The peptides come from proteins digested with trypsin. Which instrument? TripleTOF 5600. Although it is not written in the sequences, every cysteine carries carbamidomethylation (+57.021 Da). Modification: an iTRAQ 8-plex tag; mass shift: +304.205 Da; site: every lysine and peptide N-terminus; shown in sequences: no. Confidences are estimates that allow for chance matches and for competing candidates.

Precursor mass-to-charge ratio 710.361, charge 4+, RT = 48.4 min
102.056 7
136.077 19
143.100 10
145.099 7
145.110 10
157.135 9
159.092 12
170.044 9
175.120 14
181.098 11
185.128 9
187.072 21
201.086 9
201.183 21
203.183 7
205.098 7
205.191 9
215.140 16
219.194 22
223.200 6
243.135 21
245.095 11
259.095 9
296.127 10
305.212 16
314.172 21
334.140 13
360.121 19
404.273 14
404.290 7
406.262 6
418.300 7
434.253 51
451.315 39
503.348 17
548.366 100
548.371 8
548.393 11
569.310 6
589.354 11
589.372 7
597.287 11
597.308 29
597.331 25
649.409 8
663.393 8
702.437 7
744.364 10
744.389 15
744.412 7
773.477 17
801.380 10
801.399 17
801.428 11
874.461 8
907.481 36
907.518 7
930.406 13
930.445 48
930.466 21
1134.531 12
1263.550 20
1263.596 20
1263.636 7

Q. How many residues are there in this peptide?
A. A total of 19 residues.

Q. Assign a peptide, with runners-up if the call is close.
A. EYFGEFGEIEAIELPM[Oxidation]DPK (high)

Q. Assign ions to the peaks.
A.
immonium Y: 136.077
cleaved tag: 305.212
FGE internal: 334.140
PM[Oxidation]D internal: 360.121
a1: 406.262
b1: 434.253
y1: 451.315
y2: 548.371
b2: 597.308
y3: 663.393
b3: 744.389
b4: 801.399
y5: 907.481
b5: 930.445
b7: 1134.531

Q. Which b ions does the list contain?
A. b1, b2, b3, b4, b5 and b7.

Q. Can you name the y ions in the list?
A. y1, y2, y3 and y5.

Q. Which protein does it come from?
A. RRM domain-containing protein (HNRNPAB, A0ABI7ZGV0), residues 172 to 190; the same sequence is also encoded elsewhere (other genes: 1).